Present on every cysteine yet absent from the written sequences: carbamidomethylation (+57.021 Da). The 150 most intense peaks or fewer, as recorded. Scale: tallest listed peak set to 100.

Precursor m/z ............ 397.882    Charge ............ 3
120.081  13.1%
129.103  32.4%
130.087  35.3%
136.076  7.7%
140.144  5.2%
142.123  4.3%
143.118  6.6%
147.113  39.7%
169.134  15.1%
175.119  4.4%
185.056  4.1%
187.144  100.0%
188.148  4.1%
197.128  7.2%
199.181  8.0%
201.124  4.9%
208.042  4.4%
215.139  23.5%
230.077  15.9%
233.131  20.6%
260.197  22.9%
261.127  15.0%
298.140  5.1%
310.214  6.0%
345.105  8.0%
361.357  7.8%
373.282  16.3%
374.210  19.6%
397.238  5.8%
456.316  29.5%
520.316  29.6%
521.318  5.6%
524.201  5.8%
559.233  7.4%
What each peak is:
mz,ion
129.10,y1-H2O
130.09,y1-NH3
147.11,y1
187.14,y3++
197.13,b2-H2O
215.14,b2
230.08,int. DN
233.13,int. IM[Oxidation]-CO
260.20,y2
261.13,int. IM[Oxidation]
345.11,int. DND
373.28,y3
374.21,int. IM[Oxidation]L
456.32,y4-CH4SO
520.32,y4
521.32,y4 iso1
559.23,b5
Candidate: TLDNDIM[Oxidation]LIK
Est. probability: 0.99
Mods: oxidation on M7 | Share of listed intensity explained: 79% | Backbone bonds with an ion: 6 of 9 | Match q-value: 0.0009 | Order taken from the database: T1-L2, D3-D5

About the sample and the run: The material is from Homo sapiens. Affinity purification of Flag-tagged OTUD5 from nuclear extracts of a stable Hep3B cell line to identify interacting proteins, in particular E3 ubiquitin ligases. Sample conditions: strain: Hep3B; material: nuclear extract; genotype: stable Flag-OTUD5 overexpression; treatment: bait: Flag-OTUD5; medium: DMEM with 10% FBS; extract: anti-Flag M2 immunoprecipitation. Digest: trypsin. Instrument: Q Exactive HF, HCD.